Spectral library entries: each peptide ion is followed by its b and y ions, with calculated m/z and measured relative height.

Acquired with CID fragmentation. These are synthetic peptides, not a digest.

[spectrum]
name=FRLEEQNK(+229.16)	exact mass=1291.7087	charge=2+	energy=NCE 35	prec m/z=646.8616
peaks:
[304.177,19] b2+
[376.276,42] y1+
[402.206,4] b6++
[417.261,7] b3+
[459.227,5] b7++
[490.319,42] y2+
[495.277,8] y6++
[546.303,56] b4+
[573.327,16] y7++
[618.377,100] y3+
[675.346,60] b5+
[747.420,66] y4+
[803.405,8] b6+
[876.462,23] y5+
[917.448,14] b7+
[989.547,53] y6+

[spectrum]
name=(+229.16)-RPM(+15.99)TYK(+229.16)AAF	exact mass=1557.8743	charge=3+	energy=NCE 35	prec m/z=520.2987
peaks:
[166.086,10] y1+
[193.639,2] b1++
[237.123,7] y2+
[308.160,2] y3+
[315.683,3] b3++
[366.207,7] b4++
[386.271,10] b1+
[414.744,7] y5++
[447.739,9] b5++
[465.268,100] y6++
[538.786,1] y7++
[587.312,12] y8++
[626.368,2] b6++
[630.359,7] b3+
[661.886,16] b7++
[665.418,33] y4+
[697.405,11] b8++
[731.407,2] b4+
[828.482,14] y5+
[894.471,1] b5+
[929.529,5] y6+
[1173.618,2] y8+

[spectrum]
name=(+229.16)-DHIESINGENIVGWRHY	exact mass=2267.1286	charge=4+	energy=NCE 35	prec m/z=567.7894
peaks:
[182.081,2] y1+
[241.632,1] b2++
[273.142,1] y6+++
[298.174,5] b3++
[319.140,3] y2+
[331.164,2] y4++
[345.197,7] b1+
[348.851,2] y8+++
[359.675,6] y5++
[362.695,21] b4++
[391.865,1] y9+++
[406.211,12] b5++
[409.209,12] y6++
[410.872,3] y10+++
[448.886,6] y11+++
[462.753,5] b6++
[465.751,3] y7++
[475.241,8] y3+
[482.256,39] b2+
[486.581,6] y12+++
[515.592,8] y13+++
[519.775,16] b7++
[522.772,12] y8++
[548.285,9] b8++
[558.606,8] y14+++
[587.294,3] y9++
[595.340,9] b3+
[596.301,11] y15+++
[612.807,15] b9++
[615.804,7] y10++
[641.987,7] y16+++
[650.673,8] b15+++
[661.320,24] y4+
[669.828,100] b10++
[672.826,31] y11++
[696.359,6] b16+++
[718.342,55] y5+
[724.383,6] b4+
[726.370,45] b11++
[729.368,5] y12++
[772.884,35] y13++
[775.904,2] b12++
[804.415,2] b13++
[811.415,2] b5+
[817.410,27] y6+
[837.405,36] y14++
[893.947,1] y15++
[924.499,3] b6+
[930.494,2] y7+
[975.505,2] b15++
[1038.542,1] b7+
[1044.537,1] y8+

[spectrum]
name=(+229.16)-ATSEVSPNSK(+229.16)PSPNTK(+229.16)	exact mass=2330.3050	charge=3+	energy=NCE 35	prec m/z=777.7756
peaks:
[301.207,5] b1+
[376.276,6] y1+
[402.255,4] b2+
[477.323,4] y2+
[489.287,2] b3+
[591.366,3] y3+
[615.385,6] y7++
[618.330,16] b4+
[658.901,11] y8++
[688.419,18] y4+
[715.922,6] y9++
[717.398,22] b5+
[730.411,100] b10++
[764.448,19] y10++
[804.430,13] b6+
[807.964,20] y11++
[822.454,12] b12++
[857.499,16] y12++
[872.504,63] y6+
[922.020,2] y13++
[928.002,3] b14++
[965.536,10] y14++
[978.526,3] b15++
[1015.526,12] b8+
[1102.558,2] b9+
[1459.816,2] b10+
[1527.890,1] y10+

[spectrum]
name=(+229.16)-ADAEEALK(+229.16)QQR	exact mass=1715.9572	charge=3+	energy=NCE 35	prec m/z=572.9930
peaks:
[175.119,9] y1+
[301.207,9] b1+
[303.178,4] y2+
[394.751,6] y4++
[416.234,71] b2+
[431.236,7] y3+
[451.293,6] y5++
[487.271,100] b3+
[551.333,57] y7++
[616.314,59] b4+
[643.871,54] b8++
[651.372,91] y9++
[707.901,46] b9++
[708.886,24] y10++
[745.357,80] b5+
[771.930,67] b10++
[788.494,7] y4+
[816.394,24] b6+
[901.578,3] y5+
[929.478,6] b7+
[972.615,3] y6+

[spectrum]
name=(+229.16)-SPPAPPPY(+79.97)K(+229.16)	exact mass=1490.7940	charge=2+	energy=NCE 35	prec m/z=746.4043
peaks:
[317.202,15] b1+
[376.276,2] y1+
[407.209,4] y4++
[455.735,17] y5++
[491.254,1] y6++
[539.780,1] y7++
[582.345,78] b4+
[588.307,60] y8++
[679.398,2] b5+
[716.358,7] y3+
[813.411,10] y4+
[910.464,100] y5+
[981.501,4] y6+
[1078.554,4] y7+
[1175.606,19] y8+

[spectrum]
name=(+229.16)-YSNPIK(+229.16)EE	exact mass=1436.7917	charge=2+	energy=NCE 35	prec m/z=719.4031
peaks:
[393.234,31] b1+
[480.266,26] b2+
[523.290,5] y7++
[581.355,69] b6++
[594.308,62] b3+
[634.361,31] y3+
[645.877,100] b7++
[691.361,13] b4+
[747.445,5] y4+
[804.445,21] b5+
[844.498,92] y5+
[958.541,26] y6+
[1045.573,56] y7+

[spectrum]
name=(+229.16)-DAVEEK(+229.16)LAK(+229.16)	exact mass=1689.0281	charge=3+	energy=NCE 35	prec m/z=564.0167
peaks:
[188.642,3] y1++
[345.197,32] b1+
[376.276,32] y1+
[416.234,17] b2+
[447.313,32] y2+
[459.331,71] y4++
[515.303,30] b3+
[523.852,51] y5++
[565.827,2] b6++
[588.374,24] y6++
[622.369,40] b7++
[637.908,19] y7++
[644.345,36] b4+
[657.887,35] b8++
[673.426,100] y8++
[773.388,29] b5+
[917.655,1] y4+
[1046.697,2] y5+
[1130.646,1] b6+
[1175.740,1] y6+

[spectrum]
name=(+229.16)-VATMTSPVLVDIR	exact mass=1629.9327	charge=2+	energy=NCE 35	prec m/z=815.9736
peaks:
[288.203,62] y2+
[329.239,11] b1+
[400.276,14] b2+
[403.230,3] y3+
[449.771,3] y8++
[500.295,1] y9++
[501.323,12] b3+
[502.298,2] y4+
[565.816,3] y10++
[615.382,3] y5+
[632.364,11] b4+
[714.451,1] y6+
[733.412,18] b5+
[820.444,12] b6+
[898.536,12] y8+
[999.583,17] y9+
[1016.565,16] b8+
[1129.649,10] b9+
[1130.624,14] y10+
[1228.717,11] b10+
[1231.672,17] y11+
[1302.709,27] y12+
[1343.744,100] b11+
[1456.828,4] b12+

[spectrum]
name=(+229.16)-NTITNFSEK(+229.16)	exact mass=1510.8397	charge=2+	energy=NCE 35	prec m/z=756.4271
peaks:
[344.213,26] b1+
[376.276,60] y1+
[427.234,6] y5++
[445.261,38] b2+
[477.758,1] y6++
[505.318,19] y2+
[534.300,2] y7++
[558.345,36] b3+
[584.824,4] y8++
[592.350,43] y3+
[659.393,27] b4+
[739.419,49] y4+
[773.435,28] b5+
[853.462,40] y5+
[920.504,25] b6+
[954.509,100] y6+
[1007.536,12] b7+
[1067.593,35] y7+
[1136.578,37] b8+
[1168.641,30] y8+

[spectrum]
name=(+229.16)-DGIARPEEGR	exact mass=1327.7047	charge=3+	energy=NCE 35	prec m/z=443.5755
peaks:
[175.119,4] y1+
[232.140,41] y2+
[294.143,11] y5++
[345.197,29] b1+
[361.183,14] y3+
[371.724,31] b5++
[372.193,13] y6++
[402.219,6] b2+
[407.712,2] y7++
[420.250,3] b6++
[484.772,19] b7++
[490.226,4] y4+
[492.765,43] y9++
[515.303,21] b3+
[549.293,100] b8++
[577.804,22] b9++
[586.340,46] b4+
[587.278,78] y5+

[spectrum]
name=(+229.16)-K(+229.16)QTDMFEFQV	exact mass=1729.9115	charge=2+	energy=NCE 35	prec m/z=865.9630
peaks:
[393.213,2] y3+
[531.805,12] b5++
[587.428,13] b1+
[605.339,22] b6++
[669.860,100] b7++
[715.487,3] b2+
[743.394,79] b8++
[800.365,25] y6+
[807.424,99] b9++
[816.534,19] b3+
[931.561,23] b4+
[1062.602,5] b5+
[1144.498,1] y9+
[1209.670,9] b6+
[1338.713,15] b7+
[1485.781,9] b8+

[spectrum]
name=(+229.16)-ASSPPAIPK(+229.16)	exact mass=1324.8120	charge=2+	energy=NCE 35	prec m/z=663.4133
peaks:
[301.207,9] b1+
[376.276,7] y1+
[377.755,2] y5++
[388.239,13] b2+
[426.281,10] y6++
[473.328,100] y2+
[475.271,38] b3+
[586.413,7] y3+
[657.450,1] y4+
[740.414,21] b6+
[754.502,10] y5+
[851.555,44] y6+
[853.498,54] b7+
[938.587,6] y7+
[1025.619,7] y8+

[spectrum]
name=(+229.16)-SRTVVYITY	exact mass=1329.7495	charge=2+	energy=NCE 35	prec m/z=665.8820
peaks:
[283.129,17] y2+
[337.213,2] b4++
[386.748,5] b5++
[468.279,50] b6++
[524.821,56] b7++
[559.276,1] y4+
[574.351,4] b3+
[575.345,100] b8++
[673.419,1] b4+
[772.488,14] b5+
[935.551,25] b6+
[1048.635,36] b7+
[1149.683,4] b8+